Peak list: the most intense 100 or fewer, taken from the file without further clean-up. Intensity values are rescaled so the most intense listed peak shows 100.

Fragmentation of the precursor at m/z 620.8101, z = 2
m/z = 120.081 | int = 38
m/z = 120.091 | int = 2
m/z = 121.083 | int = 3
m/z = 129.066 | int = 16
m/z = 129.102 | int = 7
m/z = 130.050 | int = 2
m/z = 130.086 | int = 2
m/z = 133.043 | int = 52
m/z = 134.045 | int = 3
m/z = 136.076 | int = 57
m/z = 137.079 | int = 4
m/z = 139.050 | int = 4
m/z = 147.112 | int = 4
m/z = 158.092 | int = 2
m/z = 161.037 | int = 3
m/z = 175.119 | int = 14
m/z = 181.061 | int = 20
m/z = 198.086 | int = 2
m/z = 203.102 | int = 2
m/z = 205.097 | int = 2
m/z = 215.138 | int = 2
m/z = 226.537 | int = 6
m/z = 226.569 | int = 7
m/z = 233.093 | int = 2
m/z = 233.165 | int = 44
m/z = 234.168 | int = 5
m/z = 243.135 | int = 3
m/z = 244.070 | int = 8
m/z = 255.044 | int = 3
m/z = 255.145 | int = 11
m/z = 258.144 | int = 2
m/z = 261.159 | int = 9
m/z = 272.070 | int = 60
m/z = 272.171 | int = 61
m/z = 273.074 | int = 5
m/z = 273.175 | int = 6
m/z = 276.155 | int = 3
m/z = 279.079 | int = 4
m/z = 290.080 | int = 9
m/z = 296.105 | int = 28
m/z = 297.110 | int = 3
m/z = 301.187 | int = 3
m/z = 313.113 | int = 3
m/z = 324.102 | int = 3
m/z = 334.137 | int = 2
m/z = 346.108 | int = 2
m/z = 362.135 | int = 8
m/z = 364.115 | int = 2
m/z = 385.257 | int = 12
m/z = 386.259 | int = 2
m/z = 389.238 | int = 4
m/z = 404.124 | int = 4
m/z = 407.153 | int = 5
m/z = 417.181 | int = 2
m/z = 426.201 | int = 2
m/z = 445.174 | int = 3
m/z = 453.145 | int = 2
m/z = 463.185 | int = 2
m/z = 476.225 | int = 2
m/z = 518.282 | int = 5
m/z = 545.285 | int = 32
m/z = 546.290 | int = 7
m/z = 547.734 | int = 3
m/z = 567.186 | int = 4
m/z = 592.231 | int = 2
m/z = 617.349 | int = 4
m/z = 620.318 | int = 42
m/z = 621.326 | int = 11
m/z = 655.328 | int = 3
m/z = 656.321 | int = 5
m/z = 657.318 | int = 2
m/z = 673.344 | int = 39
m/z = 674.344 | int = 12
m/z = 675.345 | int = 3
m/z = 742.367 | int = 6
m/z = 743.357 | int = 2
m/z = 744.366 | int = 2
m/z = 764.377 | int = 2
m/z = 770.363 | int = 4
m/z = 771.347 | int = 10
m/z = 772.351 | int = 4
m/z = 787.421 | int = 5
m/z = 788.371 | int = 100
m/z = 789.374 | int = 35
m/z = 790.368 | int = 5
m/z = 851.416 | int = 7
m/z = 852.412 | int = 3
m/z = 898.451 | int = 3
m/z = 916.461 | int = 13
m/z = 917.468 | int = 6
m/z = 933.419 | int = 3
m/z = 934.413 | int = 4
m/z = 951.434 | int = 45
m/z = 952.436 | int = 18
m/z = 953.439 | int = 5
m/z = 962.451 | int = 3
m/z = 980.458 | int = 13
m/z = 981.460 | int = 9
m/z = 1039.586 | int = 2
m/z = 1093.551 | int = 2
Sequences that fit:
1. FIESM[Oxidation]VEIEK 0.99
Chemical formula: C55H89N11O19S
Calculated mass: 1239.6057 Da
Mass error: -0.0 ppm
Bonds covered: 9 of 9
Species: Fervidobacterium pennivorans
Observed mass: 1239.606 Da
Fragment annotation:
120.081,imm(F)
121.083,imm(F) 13C
129.102,y1-H2O
130.086,y1-NH3
147.112,y1
233.165,a2
234.168,a2 13C
258.144,y2-H2O
261.159,b2
276.155,y2
389.238,y3
518.282,y4
617.349,y5
764.377,y6
787.421,y7-CH4SO
851.416,y7
916.461,y8-CH4SO
917.468,y8-CH4SO 13C
962.451,y8-H2O
980.458,y8
981.460,y8 13C
1093.551,y9

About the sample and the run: This sample is of Fervidobacterium pennivorans DSM 9078 origin. Sample details: strain: DSM 9078; genome: CP003260. The digestion used trypsin. Source instrument: Orbitrap Exploris 480.